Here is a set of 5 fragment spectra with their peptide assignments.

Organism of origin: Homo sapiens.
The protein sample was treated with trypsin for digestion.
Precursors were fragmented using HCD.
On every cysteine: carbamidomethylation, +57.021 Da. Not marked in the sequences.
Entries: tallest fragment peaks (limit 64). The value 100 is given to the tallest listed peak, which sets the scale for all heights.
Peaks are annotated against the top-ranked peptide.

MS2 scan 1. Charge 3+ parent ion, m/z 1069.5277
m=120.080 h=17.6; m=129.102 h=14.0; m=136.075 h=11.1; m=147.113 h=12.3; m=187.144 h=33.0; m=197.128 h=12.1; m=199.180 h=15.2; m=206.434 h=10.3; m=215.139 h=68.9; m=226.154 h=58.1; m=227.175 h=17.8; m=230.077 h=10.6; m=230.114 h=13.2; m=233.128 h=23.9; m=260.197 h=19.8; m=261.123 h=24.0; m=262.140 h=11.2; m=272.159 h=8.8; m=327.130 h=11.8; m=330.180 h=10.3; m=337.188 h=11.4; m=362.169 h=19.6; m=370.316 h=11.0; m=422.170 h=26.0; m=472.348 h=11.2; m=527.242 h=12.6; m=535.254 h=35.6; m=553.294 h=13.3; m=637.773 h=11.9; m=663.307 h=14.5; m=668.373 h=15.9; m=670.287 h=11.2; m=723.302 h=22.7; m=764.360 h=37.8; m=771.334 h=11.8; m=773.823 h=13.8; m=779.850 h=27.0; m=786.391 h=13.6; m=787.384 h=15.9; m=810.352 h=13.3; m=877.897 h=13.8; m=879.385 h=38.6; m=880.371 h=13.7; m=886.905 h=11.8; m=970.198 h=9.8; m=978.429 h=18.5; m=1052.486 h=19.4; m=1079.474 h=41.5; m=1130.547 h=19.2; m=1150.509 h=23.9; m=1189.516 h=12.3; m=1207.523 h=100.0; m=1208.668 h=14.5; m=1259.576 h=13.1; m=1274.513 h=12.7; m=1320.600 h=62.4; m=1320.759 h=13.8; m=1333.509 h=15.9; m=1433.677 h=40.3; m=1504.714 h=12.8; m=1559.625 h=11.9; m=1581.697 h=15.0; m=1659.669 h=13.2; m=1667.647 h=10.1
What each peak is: 120.080 imm. F, 129.102 y1-H2O+, 147.113 y1+, 187.144 a2+, 197.128 b2-H2O+, 215.139 b2+, 230.114 int. GAT, 262.140 y2+, 272.159 int. ATV, 422.170 y3+, 535.254 y4+, 553.294 int. PKPET, 663.307 y5+, 764.360 y6+, 879.385 y7+
First choice: LTPKPETSFEENDGNIILGATVDTQLCDK at M+1
Reliability: probable, 90%

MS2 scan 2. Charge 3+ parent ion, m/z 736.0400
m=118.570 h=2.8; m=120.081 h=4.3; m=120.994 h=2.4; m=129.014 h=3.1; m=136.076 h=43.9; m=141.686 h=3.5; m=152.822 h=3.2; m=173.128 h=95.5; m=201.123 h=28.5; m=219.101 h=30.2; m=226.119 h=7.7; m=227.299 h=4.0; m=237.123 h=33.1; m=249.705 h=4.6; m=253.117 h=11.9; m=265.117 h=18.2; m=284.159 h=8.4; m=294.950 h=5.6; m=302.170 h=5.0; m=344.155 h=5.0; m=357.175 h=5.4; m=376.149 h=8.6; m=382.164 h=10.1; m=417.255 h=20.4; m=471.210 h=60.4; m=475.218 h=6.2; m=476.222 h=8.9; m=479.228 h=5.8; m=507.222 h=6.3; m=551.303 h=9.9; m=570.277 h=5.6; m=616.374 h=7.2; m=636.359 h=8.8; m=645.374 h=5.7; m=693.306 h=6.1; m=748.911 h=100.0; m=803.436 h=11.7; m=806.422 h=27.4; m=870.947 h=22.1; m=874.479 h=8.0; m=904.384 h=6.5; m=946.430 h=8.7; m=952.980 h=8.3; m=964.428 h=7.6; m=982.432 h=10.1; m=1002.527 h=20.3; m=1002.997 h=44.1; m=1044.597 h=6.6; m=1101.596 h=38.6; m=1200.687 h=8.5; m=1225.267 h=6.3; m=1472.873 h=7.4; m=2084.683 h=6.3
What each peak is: 136.076 imm. Y, 173.128 a2+, 201.123 b2+, 226.119 int. PQ, 237.123 int. TY-CO, 265.117 int. TY, 284.159 b3-H2O+, 302.170 b3+, 417.255 y3+, 551.303 y11++, 636.359 y13++, 645.374 y5+, 748.911 y15++, 803.436 y7+, 806.422 y16++, 870.947 y17++, 874.479 y8+, 1002.997 y19++, 1101.596 y11+
First choice: TVTYEDPQAVGGLASALDNRK at M+1
Reliability: probable, 90%

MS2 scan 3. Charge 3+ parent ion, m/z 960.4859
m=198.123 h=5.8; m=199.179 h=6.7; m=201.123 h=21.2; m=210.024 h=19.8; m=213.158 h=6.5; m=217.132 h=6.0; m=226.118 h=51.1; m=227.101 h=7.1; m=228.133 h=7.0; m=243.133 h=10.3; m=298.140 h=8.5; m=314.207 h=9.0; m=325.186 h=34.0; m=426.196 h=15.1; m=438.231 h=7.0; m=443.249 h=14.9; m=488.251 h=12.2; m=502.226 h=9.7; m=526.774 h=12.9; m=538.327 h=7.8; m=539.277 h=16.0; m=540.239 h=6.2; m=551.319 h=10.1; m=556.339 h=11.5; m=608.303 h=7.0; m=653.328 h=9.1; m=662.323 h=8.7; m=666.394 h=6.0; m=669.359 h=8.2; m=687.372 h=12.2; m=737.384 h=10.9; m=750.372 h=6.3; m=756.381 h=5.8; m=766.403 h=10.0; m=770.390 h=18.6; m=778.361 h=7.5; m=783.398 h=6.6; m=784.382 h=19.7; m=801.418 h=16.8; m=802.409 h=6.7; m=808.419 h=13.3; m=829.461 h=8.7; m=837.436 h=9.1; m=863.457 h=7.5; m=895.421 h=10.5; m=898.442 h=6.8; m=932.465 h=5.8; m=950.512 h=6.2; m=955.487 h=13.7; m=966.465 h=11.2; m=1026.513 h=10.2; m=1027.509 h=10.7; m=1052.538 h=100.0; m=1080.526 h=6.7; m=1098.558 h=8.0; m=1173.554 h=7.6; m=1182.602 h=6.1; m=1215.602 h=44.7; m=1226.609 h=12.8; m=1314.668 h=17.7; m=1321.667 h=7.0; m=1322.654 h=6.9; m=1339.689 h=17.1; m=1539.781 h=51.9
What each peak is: 198.123 int. PQ-CO, 201.123 b2+, 213.158 int. VL, 226.118 int. PQ, 227.101 int. PE, 228.133 int. QV, 243.133 int. LE, 298.140 int. PEA, 314.207 b3+, 325.186 int. PQV, 426.196 int. PEAQ, 438.231 y3+, 443.249 b4+, 488.251 int. PQVY, 502.226 int. PFAAD, 526.774 y9++, 538.327 b5-H2O+, 551.319 y4+, 556.339 b5+, 608.303 y10++, 669.359 b6-H2O+, 687.372 b6+, 737.384 y6+, 770.390 y13++, 783.398 b7-H2O+, 784.382 b7-NH3+, 801.418 b7+, 808.419 y7+, 955.487 y8+, 1027.509 b9+, 1052.538 y9+, 1080.526 b10-H2O+, 1098.558 b10+, 1215.602 y10+, 1226.609 b11+, 1314.668 y11+, 1321.667 b12-H2O+, 1322.654 b12-NH3+, 1339.689 b12+, 1539.781 y13+
First choice: TVLELMNPEAQLPQVYPFAADLYQK at M+1
Reliability: probable, 90%

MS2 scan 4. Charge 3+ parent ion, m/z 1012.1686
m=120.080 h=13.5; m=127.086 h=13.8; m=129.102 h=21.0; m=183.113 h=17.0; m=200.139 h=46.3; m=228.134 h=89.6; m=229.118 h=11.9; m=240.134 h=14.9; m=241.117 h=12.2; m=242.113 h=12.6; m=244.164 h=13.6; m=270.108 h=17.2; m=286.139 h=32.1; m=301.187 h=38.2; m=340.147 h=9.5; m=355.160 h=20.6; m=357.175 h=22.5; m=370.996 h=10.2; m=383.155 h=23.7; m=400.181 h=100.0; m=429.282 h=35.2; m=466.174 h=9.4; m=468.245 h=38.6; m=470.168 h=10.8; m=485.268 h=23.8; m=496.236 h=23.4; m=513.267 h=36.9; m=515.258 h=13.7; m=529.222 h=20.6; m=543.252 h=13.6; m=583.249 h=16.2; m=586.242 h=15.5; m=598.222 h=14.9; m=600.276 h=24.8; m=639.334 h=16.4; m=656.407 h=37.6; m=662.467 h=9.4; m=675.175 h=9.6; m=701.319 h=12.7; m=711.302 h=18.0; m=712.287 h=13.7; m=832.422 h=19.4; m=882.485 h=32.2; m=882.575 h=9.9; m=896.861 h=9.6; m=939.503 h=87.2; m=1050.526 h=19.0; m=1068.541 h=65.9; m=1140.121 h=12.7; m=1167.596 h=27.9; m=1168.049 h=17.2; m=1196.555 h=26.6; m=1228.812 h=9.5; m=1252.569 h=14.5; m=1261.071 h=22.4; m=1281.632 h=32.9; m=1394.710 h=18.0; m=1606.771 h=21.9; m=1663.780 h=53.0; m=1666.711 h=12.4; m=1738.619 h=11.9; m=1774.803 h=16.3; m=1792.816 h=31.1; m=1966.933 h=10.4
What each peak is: 129.102 y1-H2O+, 228.134 int. GGL, 242.113 int. GPS, 244.164 y2+, 270.108 int. GPD, 286.139 b3+, 301.187 y3+, 357.175 int. NIE, 383.155 b4-NH3+, 400.181 b4+, 429.282 y4+, 485.268 a5+, 496.236 b5-NH3+, 513.267 b5+, 656.407 y7+
First choice: GDINIEGPSMNIEGPDLNVEGPEGGLKGPK at M+1
Reliability: probable, 90%

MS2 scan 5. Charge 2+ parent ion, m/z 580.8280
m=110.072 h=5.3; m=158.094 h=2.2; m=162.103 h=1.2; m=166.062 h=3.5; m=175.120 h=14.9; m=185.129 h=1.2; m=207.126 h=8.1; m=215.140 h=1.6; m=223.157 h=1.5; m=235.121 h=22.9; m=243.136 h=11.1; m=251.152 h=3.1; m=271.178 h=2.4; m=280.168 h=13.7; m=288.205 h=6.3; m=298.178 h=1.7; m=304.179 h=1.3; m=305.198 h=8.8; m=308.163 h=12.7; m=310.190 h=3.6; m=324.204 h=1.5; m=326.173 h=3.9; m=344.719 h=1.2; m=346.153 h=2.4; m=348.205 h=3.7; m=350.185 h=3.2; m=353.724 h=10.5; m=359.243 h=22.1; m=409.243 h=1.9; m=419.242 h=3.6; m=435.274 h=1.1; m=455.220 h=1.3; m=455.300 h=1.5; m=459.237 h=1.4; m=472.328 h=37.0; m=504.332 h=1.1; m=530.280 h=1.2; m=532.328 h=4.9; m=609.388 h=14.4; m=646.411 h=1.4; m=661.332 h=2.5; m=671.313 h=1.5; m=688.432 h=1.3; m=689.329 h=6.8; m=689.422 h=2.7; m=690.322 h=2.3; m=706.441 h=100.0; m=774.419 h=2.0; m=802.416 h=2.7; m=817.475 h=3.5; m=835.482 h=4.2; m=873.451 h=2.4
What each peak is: 110.072 imm. H, 158.094 y1-NH3+, 175.120 y1+, 185.129 int. LA, 207.126 int. PH-CO, 215.140 int. TL, 223.157 int. HL-CO, 235.121 int. PH, 243.136 int. LE, 251.152 int. HL, 271.178 y2-NH3+, 288.205 y2+, 298.178 a3+, 305.198 y5++, 308.163 b3-H2O+, 326.173 b3+, 348.205 int. PHL, 353.724 y6++, 359.243 y3+, 409.243 y7-H2O++, 419.242 int. PHLA, 435.274 int. HLAL, 455.220 b4+, 455.300 y4-NH3+, 472.328 y4+, 532.328 int. PHLAL, 609.388 y5+, 661.332 a6+, 671.313 b6-H2O+, 689.329 b6+, 706.441 y6+, 774.419 a7+, 802.416 b7+, 817.475 y7-H2O+, 835.482 y7+, 873.451 b8+
First choice: [Gln->pyro-Glu]-QTLEPHLALR
Reliability: secure, 99%